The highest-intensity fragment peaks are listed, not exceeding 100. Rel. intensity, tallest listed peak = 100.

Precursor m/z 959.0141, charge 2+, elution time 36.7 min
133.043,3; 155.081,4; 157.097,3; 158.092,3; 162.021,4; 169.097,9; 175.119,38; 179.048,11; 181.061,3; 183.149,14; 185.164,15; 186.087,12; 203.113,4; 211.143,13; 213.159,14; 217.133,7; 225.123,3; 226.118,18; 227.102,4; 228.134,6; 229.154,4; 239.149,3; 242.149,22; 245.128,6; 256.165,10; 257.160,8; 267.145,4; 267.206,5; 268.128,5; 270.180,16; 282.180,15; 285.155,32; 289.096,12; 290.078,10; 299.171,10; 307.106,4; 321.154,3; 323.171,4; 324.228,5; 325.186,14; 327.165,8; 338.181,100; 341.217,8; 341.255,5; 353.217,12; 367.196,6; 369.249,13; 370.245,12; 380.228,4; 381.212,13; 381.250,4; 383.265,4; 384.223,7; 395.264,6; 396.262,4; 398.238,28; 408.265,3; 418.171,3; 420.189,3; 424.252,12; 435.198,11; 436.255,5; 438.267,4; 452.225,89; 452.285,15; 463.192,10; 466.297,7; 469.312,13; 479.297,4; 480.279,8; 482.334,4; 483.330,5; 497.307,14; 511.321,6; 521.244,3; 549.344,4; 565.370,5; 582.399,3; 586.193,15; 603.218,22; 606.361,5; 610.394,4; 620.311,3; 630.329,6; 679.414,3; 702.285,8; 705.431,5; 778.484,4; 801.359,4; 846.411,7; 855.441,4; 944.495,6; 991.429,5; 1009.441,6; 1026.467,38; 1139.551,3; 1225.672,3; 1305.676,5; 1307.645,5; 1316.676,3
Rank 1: VLQGVLPALPQVVC[Trioxidation]NYR 90%
Modifications: trioxidation on C14
Matched intensity: 70%
Bonds covered: 13 of 16
Observed mass: 1916.014 Da
Order taken from the database: V1-L2, P7-A8, P10-Q11
Fragment ions: 338.181 (y2), 452.225 (y3), 175.119 (y1), 1026.467 (y8), 285.155 (internal-QGV), 398.238 (b4), 242.149 (internal-LQ), 603.218 (y4), 226.118 (internal-PQ), 270.180 (internal-GVL), 282.180 (internal-LPA), 586.193 (y4-NH3), 185.164 (a2), 497.307 (b5), 183.149 (internal-LP-CO), 325.186 (internal-PQV), 213.159 (b2), 211.143 (internal-LP), 381.212 (b4-NH3), 469.312 (a5), 186.087 (internal-QG), 370.245 (a4), 424.252 (internal-PQVV), 435.198 (y3-NH3), 299.171 (internal-LQG), 169.097 (internal-PA), 702.285 (y5), 341.217 (b3), 480.279 (b5-NH3), 395.264 (internal-LPAL), 228.134 (internal-QV), 1009.441 (y8-NH3), 606.361 (internal-PALPQV), 1307.645 (y11), 801.359 (y6), 380.228 (b4-H2O), 778.484 (b8), 381.250 (internal-VLPA), 479.297 (b5-H2O), 610.394 (b6), 438.267 (internal-LPQV), 582.399 (a6), 157.097 (internal-GV), 158.092 (y1-NH3), 321.154 (y2-NH3), 1139.551 (y9)

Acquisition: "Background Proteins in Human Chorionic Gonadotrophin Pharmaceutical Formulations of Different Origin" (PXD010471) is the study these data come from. The sample was taken from Homo sapiens. For digestion, trypsin was used. Instrument: Q Exactive; fragmentation: HCD.